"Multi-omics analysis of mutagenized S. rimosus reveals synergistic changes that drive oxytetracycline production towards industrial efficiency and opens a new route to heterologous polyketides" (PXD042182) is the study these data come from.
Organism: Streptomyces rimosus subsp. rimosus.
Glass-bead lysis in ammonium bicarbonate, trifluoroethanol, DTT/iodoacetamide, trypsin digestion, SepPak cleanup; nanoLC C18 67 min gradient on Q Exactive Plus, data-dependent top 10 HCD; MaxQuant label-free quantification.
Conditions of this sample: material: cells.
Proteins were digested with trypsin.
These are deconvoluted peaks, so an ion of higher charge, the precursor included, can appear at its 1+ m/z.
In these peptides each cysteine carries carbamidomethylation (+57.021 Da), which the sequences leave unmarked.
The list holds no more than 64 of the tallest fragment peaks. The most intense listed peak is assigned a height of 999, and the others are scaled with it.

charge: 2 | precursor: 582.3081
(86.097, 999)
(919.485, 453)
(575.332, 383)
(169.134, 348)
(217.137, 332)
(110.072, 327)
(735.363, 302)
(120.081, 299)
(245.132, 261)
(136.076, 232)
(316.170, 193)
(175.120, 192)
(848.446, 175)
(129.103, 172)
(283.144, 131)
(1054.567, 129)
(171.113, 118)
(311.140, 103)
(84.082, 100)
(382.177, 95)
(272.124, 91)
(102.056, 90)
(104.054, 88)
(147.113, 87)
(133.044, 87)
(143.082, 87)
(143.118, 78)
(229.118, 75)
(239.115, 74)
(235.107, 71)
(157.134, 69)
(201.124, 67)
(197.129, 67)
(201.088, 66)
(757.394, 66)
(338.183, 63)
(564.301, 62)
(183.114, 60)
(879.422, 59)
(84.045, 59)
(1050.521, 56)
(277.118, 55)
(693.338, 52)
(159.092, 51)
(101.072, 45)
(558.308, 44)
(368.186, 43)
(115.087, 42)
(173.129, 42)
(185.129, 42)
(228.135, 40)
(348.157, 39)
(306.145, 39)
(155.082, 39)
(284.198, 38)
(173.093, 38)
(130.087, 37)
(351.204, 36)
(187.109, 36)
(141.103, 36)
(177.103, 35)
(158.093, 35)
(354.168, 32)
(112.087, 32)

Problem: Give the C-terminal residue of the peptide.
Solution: R = arginine.

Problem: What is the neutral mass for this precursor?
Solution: It comes to 1162.602 Da, via (m/z − 1.00728) × 2.

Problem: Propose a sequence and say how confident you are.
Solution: LMALCPGFVR 0.99

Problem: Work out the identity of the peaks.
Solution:
86.097: immonium L/I
104.054: immonium M
112.087: immonium R-NH3
120.081: immonium F
133.044: immonium C(cam)
155.082: PG internal
157.134: AL-CO internal
158.093: y1-NH3
175.120: y1
185.129: AL internal
217.137: a2
245.132: b2
316.170: b3
368.186: y6²⁺
558.308: y5-NH3
575.332: y5
735.363: y6
848.446: y7
919.485: y8
1050.521: y9

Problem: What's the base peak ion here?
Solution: The peak at m/z 86.097 is assigned to immonium L/I, which represents the immonium ion of leucine or isoleucine.